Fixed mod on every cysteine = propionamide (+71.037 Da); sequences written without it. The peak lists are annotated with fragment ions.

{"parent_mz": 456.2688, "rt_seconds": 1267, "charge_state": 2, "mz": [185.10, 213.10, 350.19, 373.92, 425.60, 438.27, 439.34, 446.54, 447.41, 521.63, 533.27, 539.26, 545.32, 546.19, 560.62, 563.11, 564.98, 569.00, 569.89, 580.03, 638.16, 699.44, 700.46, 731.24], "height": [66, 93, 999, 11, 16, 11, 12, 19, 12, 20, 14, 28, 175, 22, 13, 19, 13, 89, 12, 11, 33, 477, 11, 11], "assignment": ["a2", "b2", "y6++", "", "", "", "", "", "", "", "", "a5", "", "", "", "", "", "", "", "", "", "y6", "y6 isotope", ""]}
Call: VIPEQVAR (favoured)
Precursor neutral mass: 910.523 Da

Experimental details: Experimental condition: run type: fraction series; organism: Methanosaeta and Candidatus Velamenicoccus archaeovorus (enrichment culture); material: cells; medium: methanogenic medium with limonene as carbon source; extract: 10 000 S pellet (10kS cells); fraction: gel slice 10. Peptides were generated by digestion with trypsin. Fragmentation: CID; instrument: LTQ Orbitrap Velos. Expect fragment mass errors of up to 0.5 m/z.